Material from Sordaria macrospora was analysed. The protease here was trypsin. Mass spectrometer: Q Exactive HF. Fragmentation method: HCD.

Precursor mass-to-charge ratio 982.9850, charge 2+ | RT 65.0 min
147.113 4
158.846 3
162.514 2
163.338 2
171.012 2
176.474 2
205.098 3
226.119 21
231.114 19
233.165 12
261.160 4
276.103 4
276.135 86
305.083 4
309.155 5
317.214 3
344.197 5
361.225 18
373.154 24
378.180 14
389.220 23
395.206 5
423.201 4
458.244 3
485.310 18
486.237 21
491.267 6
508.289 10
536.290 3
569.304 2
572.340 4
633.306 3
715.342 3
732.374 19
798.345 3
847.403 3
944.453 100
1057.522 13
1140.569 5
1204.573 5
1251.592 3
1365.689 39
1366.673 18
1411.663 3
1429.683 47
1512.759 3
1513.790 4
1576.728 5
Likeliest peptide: GAFLFPQM[Oxidation]IPDC[Carbamidomethyl]SPAGLK
Conf.: secure
Elemental formula: C89H137N21O25S2
Precursor mass error: +0.9 ppm
Explained intensity: 81%
Backbone bonds with an ion: 12 of 17
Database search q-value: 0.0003
Measured neutral mass: 1963.955 Da
What each peak is:
- 147.113: y1
- 317.214: y3
- 485.310: y5
- 572.340: y6
- 732.374: y7
- 847.403: y8
- 944.453: y9
- 1057.522: y10
- 1204.573: y11
- 1429.683: y13
- 715.342: y13^2
- 1576.728: y14
- 276.135: b3
- 389.220: b4
- 536.290: b5
- 1140.569: y11-CH4SO
- 1365.689: y13-CH4SO
- 1411.663: y13-H2O
- 1512.759: y14-CH4SO
- 361.225: a4
- 508.289: a5
- 226.119: internal-PQ
- 233.165: internal-FL-CO
- 261.160: internal-FL
- 276.103: internal-QM[Oxidation]
- 373.154: internal-PQM[Oxidation]
- 486.237: internal-PQM[Oxidation]I